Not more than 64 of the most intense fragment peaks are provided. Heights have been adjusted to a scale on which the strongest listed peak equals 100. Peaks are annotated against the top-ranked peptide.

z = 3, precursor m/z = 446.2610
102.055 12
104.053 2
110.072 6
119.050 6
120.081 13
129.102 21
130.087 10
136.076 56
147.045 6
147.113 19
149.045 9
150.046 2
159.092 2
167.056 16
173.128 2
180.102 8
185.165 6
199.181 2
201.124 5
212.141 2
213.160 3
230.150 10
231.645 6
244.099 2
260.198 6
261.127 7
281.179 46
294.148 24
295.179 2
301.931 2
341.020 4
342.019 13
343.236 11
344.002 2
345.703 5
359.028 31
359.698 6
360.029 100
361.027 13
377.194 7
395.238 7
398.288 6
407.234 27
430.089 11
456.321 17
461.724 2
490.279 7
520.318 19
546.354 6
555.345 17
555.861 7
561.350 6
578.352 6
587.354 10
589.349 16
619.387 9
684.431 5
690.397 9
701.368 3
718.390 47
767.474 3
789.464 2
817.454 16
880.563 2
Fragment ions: [(147.113, "y1 +K"), (294.148, "y2 +M[+15.9949]"), (407.234, "y3 +L"), (520.318, "y4 +L"), (619.387, "y5 +V"), (587.354, "y10^2"), (377.194, "b3 +YGR"), (490.279, "b4 +I"), (589.349, "b5 +V"), (295.179, "b5^2"), (718.390, "b6 +E"), (359.698, "b6^2"), (817.454, "b7 +V"), (129.102, "y1-H2O"), (130.087, "y1-NH3"), (230.150, "y2-CH4SO"), (343.236, "y3-CH4SO"), (456.321, "y4-CH4SO"), (684.431, "y6-CH4SO"), (578.352, "y10-H2O^2"), (701.368, "b6-NH3"), (561.350, "a5"), (690.397, "a6"), (789.464, "a7"), (102.055, "imm(E)"), (104.053, "imm(M)"), (136.076, "imm(Y)")]
Match: YGRIVEVLLM[+15.9949]K
Probability correct: 99%
Formula: C61H105N15O16S | Explained intensity: 49% | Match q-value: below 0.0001 | From protein: RNA-binding motif protein, X chromosome (Rbmx, Q9WV02)

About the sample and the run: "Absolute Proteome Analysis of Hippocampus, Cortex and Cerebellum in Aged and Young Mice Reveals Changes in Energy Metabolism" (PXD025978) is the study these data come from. The sample was obtained from Mus musculus. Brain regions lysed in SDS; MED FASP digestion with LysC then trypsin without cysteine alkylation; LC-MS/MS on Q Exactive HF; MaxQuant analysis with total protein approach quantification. Conditions of this sample: strain: C57BL/10J; extract: SDS lysate, MED FASP LysC and trypsin digest. The protease here was trypsin. Instrument: Q Exactive HF; fragmentation: HCD.